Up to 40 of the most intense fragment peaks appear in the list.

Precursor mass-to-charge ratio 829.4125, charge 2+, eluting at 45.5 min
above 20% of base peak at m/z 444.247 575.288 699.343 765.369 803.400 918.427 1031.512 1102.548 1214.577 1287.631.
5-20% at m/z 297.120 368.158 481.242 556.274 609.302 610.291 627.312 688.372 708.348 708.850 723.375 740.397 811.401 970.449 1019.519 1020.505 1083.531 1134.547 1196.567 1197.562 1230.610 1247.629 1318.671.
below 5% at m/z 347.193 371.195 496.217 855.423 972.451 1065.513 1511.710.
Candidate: LEQGQAIDDLMPAQ[Deamidated]K, 0.95
Elemental formula: C70H116N18O26S | Precursor mass error: +4.6 ppm | Intensity explained: 83% | Bond coverage: 12 of 14 | Source protein: Creatine kinase B-type (CKB, P12277) | Position in protein: 367-381
Ions assigned:
y3 347.193
y4 444.247
y5 575.288
y6 688.372
y7 803.400
y8 918.427
y9 1031.512
y10 1102.548
y11 1230.610
y12 1287.631
y13^2 708.348
b3 371.195
b5 556.274
b6 627.312
b7 740.397
b8 855.423
b9 970.449
b10 1083.531
b11 1214.577
b14 1511.710
y13-18^2 699.343
b6-18 609.302
b6-17 610.291
b7-17 723.375
b11-18 1196.567
y13^2+i 708.850
b11-18+i 1197.562

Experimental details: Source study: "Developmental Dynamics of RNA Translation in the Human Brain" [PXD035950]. Origin (species): Homo sapiens. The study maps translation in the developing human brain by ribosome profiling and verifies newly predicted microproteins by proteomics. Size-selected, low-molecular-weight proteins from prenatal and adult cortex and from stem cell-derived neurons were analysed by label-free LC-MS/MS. Sample details: material: cerebral cortex; time: adult. Protein digestion was performed with trypsin. Acquisition: CID on LTQ Orbitrap Velos.